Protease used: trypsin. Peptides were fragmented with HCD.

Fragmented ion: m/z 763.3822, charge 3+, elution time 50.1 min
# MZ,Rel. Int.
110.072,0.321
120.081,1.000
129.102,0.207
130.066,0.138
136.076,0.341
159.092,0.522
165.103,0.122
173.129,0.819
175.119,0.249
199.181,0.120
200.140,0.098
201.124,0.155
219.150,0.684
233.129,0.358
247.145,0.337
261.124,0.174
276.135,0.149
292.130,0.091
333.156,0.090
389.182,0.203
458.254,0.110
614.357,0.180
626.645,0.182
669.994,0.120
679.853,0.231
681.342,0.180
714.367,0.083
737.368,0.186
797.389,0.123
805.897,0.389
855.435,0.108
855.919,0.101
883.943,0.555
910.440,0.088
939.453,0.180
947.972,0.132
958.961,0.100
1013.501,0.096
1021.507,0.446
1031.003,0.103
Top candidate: FVFQGVHDIFQGSPDRPWR
Est. probability: 99%
Modified residues: none; Molecular formula: C107H150N30O27; Bonds covered: 11 of 18; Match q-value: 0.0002; Measured neutral mass: 2287.125 Da; Order not shown by the fragments: I9-D15, P17-W18
Fragment matches:
110.072,imm(H)
120.081,imm(F)
159.092,imm(W)
175.119,y1
219.150,a2
247.145,b2
276.135,int FQ
333.156,int FQG
458.254,y3
614.357,y4
679.853,y11++
681.342,y17+++
714.367,y18+++
737.368,y12++
797.389,y13-NH3++
805.897,y13++
855.435,y14++
883.943,y15++
939.453,y16-NH3++
947.972,y16++
1021.507,y17++